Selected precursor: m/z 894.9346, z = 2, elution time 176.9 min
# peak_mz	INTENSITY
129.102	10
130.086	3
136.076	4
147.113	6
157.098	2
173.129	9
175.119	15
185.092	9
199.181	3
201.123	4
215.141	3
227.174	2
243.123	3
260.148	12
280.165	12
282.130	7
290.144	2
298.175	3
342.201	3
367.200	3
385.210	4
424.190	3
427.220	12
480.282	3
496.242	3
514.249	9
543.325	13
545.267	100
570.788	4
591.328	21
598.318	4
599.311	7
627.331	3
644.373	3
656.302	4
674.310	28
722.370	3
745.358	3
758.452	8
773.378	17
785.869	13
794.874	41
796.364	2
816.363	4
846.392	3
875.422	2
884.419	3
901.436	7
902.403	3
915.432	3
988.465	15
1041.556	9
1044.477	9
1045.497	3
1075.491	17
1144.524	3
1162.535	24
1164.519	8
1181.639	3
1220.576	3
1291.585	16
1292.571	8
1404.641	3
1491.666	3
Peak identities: y5 = 545.267; y15++ = 794.874; y6 = 674.310; y11 = 1162.535; y7 = 773.378; y10 = 1075.491; y12 = 1291.585; y1 = 175.119; y9 = 988.465; y15-H2O++ = 785.869; b3-H2O = 280.165; internal PSLE = 427.220; a2 = 173.129; internal SP = 185.092; internal PSLES = 514.249; y8 = 901.436; b2 = 201.123; b4 = 385.210; y6-H2O = 656.302; y13 = 1404.641; b4-H2O = 367.200; y8-NH3 = 884.419; y11-H2O = 1144.524; b5-H2O = 480.282; b3 = 298.175; b6 = 627.331; internal SP-CO = 157.098; y2 = 290.144
Candidate: LSPSLESSSQVEPGTDR
Match probability: 99%
Mods: none
Elemental formula: C73H121N21O31
Calculated monoisotopic mass: 1787.8537 Da
Matched intensity: 67%
Cleavages seen: 13 of 16
Protein match: Enoyl-CoA delta isomerase 2 (ECI2, O75521)
Position in protein: 118-134
Taxon: Homo sapiens
Observed mass: 1787.855 Da

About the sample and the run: Taxon: Homo sapiens. Sample conditions: extract: multidrug inhibitor bead kinase enrichment; method: 2 m monolithic silica-C18 column, Q Exactive. These are HCD spectra.